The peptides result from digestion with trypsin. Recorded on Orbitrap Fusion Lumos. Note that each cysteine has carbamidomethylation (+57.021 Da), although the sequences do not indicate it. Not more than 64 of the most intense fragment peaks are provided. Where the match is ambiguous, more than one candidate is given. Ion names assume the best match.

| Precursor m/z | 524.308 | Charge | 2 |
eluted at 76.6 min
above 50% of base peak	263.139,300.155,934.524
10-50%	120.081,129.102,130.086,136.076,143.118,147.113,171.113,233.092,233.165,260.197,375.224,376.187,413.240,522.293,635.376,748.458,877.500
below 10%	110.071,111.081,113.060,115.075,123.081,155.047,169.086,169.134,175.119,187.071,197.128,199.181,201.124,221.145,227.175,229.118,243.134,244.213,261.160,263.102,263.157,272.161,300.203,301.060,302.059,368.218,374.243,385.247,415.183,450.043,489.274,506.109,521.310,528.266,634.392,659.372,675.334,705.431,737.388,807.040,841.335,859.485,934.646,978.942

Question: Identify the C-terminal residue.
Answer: It is lysine (K).

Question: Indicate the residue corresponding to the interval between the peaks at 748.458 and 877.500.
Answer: Gap 129.042: glutamate (E), residue mass 129.043.

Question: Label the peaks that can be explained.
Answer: 120.081 = imm F, 129.102 = y1-H2O, 130.086 = y1-NH3, 143.118 = a2, 147.113 = y1, 171.113 = b2, 187.071 = internal-GE, 199.181 = internal-LL-CO, 201.124 = internal-DL-CO, 227.175 = internal-LL, 229.118 = internal-DL, 233.165 = internal-LF-CO, 243.134 = internal-EL, 260.197 = y2, 261.160 = internal-LF, 263.102 = internal-FD, 272.161 = a3, 300.155 = b3, 374.243 = internal-LLF, 375.224 = y3, 376.187 = internal-LFD, 385.247 = a4, 413.240 = b4, 489.274 = internal-LLFD, 522.293 = y4, 635.376 = y5, 748.458 = y6, 859.485 = y7-H2O, 877.500 = y7, 934.524 = y8

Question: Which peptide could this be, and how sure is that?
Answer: IGELLFDLK
Probability: 0.99
Next best: nothing close